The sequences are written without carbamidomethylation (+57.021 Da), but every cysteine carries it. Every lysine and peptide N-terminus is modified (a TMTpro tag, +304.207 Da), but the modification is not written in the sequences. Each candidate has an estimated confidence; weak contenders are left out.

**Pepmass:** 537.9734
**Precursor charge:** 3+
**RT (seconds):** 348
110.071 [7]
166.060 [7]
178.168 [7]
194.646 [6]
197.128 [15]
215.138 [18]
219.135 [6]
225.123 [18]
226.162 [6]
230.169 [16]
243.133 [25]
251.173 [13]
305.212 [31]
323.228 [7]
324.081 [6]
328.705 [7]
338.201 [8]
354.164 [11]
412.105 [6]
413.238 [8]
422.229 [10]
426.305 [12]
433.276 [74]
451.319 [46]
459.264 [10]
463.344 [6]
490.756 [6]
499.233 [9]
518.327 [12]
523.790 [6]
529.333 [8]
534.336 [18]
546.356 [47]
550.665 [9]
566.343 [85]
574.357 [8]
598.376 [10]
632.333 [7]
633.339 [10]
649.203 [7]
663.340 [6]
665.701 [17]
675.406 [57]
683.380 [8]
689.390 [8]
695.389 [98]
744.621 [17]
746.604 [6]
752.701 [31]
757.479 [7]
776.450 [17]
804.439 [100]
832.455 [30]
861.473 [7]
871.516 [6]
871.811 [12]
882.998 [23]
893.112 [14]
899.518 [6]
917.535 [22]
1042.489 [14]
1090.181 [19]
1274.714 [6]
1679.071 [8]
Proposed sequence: QLQ(+0.98)ELEDK
Reliability: confident, 99%
Molecular formula: C58[13C]14H120N12[15N]4O24
Theoretical neutral mass: 1610.9012 Da
Explained intensity: 55%
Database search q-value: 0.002
From protein: Neurofilament light polypeptide (NEFL, P07196)
Protein's organism: Homo sapiens
Observed mass: 1610.898 Da
Stretches of unproven order: none
Annotation: 804.439 b4, 695.389 y3, 566.343 y2, 433.276 b1, 675.406 b3, 546.356 b2, 451.319 y1, 305.212 whole tag, 243.133 int. LQ(+0.98), 917.535 b5, 215.138 int. LQ(+0.98)-CO, 776.450 a4, 529.333 b2-NH3, 226.162 y1^2+, 899.518 b5-H2O

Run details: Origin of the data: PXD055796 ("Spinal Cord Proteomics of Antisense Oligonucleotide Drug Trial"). The sample analysed here came from Homo sapiens. Digestion enzyme: trypsin. The spectra come from Orbitrap Astral, and fragmentation was by HCD.